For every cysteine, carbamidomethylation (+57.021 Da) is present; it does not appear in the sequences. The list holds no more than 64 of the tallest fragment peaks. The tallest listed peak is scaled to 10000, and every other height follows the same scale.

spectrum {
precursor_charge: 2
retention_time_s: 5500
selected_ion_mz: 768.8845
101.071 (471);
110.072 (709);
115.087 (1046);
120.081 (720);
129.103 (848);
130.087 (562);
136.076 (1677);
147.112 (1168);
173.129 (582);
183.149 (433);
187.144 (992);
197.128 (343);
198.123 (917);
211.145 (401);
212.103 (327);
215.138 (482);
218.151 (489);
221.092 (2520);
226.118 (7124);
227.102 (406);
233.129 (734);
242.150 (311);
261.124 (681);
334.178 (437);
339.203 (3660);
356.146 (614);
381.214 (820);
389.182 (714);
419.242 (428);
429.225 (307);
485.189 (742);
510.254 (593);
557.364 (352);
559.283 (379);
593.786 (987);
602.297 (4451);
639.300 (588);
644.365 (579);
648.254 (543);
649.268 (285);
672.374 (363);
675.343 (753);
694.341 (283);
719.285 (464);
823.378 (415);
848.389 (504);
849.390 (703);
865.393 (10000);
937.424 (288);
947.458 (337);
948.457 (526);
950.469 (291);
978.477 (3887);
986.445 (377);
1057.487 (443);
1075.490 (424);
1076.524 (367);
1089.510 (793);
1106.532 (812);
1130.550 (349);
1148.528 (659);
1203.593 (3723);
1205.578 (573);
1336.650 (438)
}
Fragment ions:
- 147.11: y1
- 218.15: y2
- 381.21: y3
- 510.25: y4
- 639.30: y5
- 865.39: y7
- 978.48: y8
- 1106.53: y9
- 1203.59: y10
- 602.30: y10++
- 221.09: b2
- 334.18: b3
- 559.28: b5
- 672.37: b6
- 129.10: y1-H2O
- 130.09: y1-NH3
- 1089.51: y9-NH3
- 593.79: y10-NH3++
- 183.15: internal LP-CO
- 198.12: internal PQ-CO
- 211.15: internal LP
- 226.12: internal PQ
- 227.10: internal PE
- 242.15: internal QL
- 339.20: internal LPQ
- 356.15: internal PEE
- 485.19: internal PEEE
- 648.25: internal PEEEY
- 694.34: internal PQLPEE
- 719.29: internal PEEEYA
- 101.07: imm(Q)
- 136.08: imm(Y)
Ranking:
  YGLPQLPEEEYAK	near certain
Calculated mass: 1535.7508 Da
Mass error: +2.4 ppm
Explained intensity: 75%
Bonds covered: 10 of 12
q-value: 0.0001
Observed mass: 1535.754 Da

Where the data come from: The peptides come from proteins digested with trypsin. The spectra were recorded with HCD fragmentation.